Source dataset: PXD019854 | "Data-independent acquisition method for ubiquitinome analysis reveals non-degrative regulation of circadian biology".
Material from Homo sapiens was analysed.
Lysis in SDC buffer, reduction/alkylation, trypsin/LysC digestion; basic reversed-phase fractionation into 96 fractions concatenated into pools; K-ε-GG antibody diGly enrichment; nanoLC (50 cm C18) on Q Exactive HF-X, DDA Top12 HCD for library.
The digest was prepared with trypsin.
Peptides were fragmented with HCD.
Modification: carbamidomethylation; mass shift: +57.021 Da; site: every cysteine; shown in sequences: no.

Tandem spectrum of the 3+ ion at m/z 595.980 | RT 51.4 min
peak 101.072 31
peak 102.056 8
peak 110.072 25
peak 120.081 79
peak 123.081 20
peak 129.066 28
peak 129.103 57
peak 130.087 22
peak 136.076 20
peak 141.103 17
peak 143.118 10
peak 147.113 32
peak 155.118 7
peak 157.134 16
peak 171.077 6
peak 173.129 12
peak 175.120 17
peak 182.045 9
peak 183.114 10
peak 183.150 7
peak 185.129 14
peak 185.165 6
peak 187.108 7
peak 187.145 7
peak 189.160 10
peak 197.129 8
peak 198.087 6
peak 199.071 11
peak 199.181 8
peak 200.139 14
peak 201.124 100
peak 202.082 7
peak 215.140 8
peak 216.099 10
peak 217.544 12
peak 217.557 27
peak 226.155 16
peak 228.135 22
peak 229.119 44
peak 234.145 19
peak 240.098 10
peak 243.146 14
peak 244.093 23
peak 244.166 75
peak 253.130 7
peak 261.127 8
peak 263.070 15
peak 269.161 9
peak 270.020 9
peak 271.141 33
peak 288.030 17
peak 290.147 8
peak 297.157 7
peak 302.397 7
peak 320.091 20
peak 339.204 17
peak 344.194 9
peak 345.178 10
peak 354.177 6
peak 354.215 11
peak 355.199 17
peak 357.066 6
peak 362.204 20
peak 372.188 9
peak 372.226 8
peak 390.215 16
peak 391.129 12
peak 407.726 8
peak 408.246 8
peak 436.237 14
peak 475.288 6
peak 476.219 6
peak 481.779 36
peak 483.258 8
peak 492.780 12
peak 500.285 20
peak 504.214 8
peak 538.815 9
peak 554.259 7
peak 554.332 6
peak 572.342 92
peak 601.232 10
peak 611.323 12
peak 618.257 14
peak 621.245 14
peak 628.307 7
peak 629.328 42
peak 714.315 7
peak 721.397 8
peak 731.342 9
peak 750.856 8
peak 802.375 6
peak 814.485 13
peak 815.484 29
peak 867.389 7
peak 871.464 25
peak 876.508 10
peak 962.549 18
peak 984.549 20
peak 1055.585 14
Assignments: y2 (244.166), y1-H2O (129.103), y5 (629.328), y1 (147.113), a2 (101.072), b2 (129.066), y6 (871.464), b3 (244.093), y1-NH3 (130.087), y7 (984.549), internal GDM(+15.99) (320.091), y4 (500.285), y3-NH3 (355.199), y2-H2O (226.155), y8 (1055.585), y6 2+ (436.237), b6 (618.257), y5-H2O (611.323), b4 (391.129), y7 2+ (492.780), y3-H2O (354.215), b6-NH3 (601.232), a3 (216.099), b7 (731.342), immonium E (102.056), y4-NH3 (483.258), b5 (504.214), y3 (372.226), internal K(+114.04)EQQ (628.307), b6-CH4SO (554.259), b7-NH3 (714.315), b8 (802.375), a5 (476.219), internal QQP (354.177)
ID: AGDM(+15.99)LNLALK(+114.04)EQQPK
ID confidence: very high, 99%
Next best: none found
PTMs: oxidation on M4 and a diglycine remnant of ubiquitin on K10 | Calculated monoisotopic mass: 1784.9091 Da | Matched intensity: 36% | Cleavages seen: 13 of 14 | From protein: Peroxisomal membrane protein PEX13 (PEX13, Q92968) | Position in protein: 295-309 | Protein's organism: Homo sapiens | Measured neutral mass: 1784.918 Da | Order taken from the database: A1-G2